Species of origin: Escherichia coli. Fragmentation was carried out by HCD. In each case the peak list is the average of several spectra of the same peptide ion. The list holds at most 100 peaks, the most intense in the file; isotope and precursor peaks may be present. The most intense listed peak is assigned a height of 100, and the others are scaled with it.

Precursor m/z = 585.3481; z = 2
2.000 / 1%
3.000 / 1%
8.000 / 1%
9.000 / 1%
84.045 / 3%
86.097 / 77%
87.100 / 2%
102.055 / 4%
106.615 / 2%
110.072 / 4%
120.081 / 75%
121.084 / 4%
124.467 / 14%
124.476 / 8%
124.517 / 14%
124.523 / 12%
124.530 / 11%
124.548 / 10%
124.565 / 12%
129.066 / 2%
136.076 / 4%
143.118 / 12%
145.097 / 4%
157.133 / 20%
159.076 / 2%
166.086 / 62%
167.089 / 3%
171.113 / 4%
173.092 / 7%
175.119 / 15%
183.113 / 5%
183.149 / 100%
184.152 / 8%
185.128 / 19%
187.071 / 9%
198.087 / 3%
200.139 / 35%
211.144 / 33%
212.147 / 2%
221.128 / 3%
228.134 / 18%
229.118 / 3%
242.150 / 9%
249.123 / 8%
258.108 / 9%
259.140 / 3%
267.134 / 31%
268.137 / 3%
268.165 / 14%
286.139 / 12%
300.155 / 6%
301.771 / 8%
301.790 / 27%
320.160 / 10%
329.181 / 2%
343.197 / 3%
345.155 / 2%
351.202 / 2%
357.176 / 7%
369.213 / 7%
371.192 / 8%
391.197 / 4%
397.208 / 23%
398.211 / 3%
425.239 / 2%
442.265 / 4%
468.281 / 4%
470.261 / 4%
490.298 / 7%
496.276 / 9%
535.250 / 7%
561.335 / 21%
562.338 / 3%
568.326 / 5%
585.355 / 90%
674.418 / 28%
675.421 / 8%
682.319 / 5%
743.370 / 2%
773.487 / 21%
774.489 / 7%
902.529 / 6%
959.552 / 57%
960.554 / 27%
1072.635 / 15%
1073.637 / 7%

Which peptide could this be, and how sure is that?
- PLGEVIATLTR	secure, 99%

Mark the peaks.
175.119 y1; 490.298 y4; 561.335 y5; 674.418 y6; 773.487 y7; 902.529 y8; 959.552 y9; 1072.635 y10; 211.144 b2; 268.165 b3; 397.208 b4; 496.276 b5; 259.140 y2-17; 183.149 a2; 369.213 a4; 468.281 a5; 585.355 precursor^2+; 143.118 internal LG-28; 145.097 internal AT-28; 157.133 internal IA-28; 159.076 internal GE-28; 171.113 internal LG; 173.092 internal AT; 185.128 internal IA; 187.071 internal GE; 229.118 internal EV; 286.139 internal GEV; 300.155 internal LGE; 84.045 imm(E-18); 86.097 imm(L/I); 102.055 imm(E); 87.100 imm(L/I) 13C; 184.152 a2 13C; 212.147 b2 13C; 398.211 b4 13C; 562.338 y5 13C; 675.421 y6 13C; 774.489 y7 13C; 960.554 y9 13C; 1073.637 y10 13C

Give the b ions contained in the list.
b2, b3, b4 and b5.

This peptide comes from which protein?
Ferric citrate uptake sigma factor regulator FecR (fecR, P23485), residues 253 to 263.